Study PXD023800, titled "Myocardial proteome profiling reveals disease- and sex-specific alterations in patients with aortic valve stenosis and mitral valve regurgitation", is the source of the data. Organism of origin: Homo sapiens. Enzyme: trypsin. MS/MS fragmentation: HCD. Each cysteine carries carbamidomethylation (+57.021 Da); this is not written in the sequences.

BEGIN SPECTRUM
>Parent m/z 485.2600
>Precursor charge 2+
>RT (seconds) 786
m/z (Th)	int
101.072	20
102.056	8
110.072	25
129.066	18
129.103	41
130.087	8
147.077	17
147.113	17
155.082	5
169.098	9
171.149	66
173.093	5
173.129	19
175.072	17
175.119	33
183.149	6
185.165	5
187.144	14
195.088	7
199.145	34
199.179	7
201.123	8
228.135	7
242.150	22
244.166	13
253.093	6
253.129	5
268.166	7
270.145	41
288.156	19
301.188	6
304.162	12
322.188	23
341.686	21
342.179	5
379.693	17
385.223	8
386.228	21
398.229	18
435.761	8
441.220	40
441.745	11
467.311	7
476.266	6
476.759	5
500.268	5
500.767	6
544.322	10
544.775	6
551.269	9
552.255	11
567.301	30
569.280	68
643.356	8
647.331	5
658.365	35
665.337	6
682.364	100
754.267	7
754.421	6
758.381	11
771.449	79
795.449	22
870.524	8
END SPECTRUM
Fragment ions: y1 +R at 175.119, y2 +E at 304.162, y3 +H at 441.220, y4 +Q at 569.280, y5 +L at 682.364, y5 2+ at 341.686, y6 +I at 795.449, y6 2+ at 398.229, y7 2+ +S at 441.745, b2 +SS at 175.072, b3 +I at 288.156, y4-H2O at 551.269, y4-NH3 at 552.255, y5-NH3 at 665.337, b3-H2O at 270.145, a2 at 147.077, internal SI-CO at 173.129, internal SI at 201.123, internal LQ at 242.150, Imm-Q at 101.072, Imm-E at 102.056, Imm-H at 110.072
Rank 1: SSILQHER (prob. 0.90)
Modifications: none | Monoisotopic mass: 968.5039 Da | Intensity explained: 48% | Cleavages seen: 7 of 7